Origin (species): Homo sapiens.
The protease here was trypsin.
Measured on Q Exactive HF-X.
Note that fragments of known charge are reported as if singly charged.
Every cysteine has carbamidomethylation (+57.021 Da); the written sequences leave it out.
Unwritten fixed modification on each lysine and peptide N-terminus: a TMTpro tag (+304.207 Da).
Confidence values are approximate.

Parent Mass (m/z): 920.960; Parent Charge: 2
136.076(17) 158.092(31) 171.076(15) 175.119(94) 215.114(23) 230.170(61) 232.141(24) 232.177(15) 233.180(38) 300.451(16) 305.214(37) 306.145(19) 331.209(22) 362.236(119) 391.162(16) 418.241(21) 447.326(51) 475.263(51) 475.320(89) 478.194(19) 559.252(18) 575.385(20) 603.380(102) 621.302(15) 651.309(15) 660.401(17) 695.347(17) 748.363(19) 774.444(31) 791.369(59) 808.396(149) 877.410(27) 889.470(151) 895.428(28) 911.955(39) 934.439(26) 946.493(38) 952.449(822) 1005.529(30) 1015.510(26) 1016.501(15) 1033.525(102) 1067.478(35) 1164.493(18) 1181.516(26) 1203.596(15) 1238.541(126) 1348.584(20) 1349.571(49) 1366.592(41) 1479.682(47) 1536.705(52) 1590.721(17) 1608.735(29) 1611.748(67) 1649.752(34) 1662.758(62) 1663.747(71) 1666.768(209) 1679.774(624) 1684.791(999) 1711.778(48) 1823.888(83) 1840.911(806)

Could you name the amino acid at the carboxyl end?
R (arginine).

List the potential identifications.
GLQGNDGSP[Oxidation]GYGSVGR
ID confidence: good, 90%

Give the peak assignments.
136.08 imm(Y)
158.09 y1-NH3+
171.08 internal P[Oxidation]G
175.12 y1+
215.11 y2-NH3+
232.14 y2+
305.21 whole tag
331.21 y3+
362.24 b1+
391.16 internal P[Oxidation]GYG
418.24 y4+
447.33 a2+
475.26 y5+
475.32 b2+
478.19 internal P[Oxidation]GYGS
575.39 a3+
603.38 b3+
621.30 y6-NH3+
660.40 b4+
695.35 y7+
774.44 b5+
791.37 y8-NH3+
808.40 y8+
877.41 y9-H2O+
889.47 b6+
895.43 y9+
911.96 p-H2O++
934.44 y10-H2O+
946.49 b7+
952.45 y10+
1005.53 a8+
1015.51 b8-H2O+
1016.50 b8-NH3+
1033.53 b8+
1067.48 y11+
1164.49 y12-NH3+
1181.52 y12+
1203.60 b10+
1238.54 y13+
1348.58 y14-H2O+
1349.57 y14-NH3+
1366.59 y14+
1479.68 y15+
1840.91 p+

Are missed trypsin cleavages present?
No missed cleavages.

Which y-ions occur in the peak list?
y1, y2, y3, y4, y5, y7, y8, y9, y10, y11, y12, y13, y14 and y15.

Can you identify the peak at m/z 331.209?
The peak at m/z 331.209 comes from y3+, that is, the last 3 residues (VGR), charge 1+.

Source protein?
Collagen alpha-6(VI) chain (COL6A6, A6NMZ7), residues 1645 to 1660.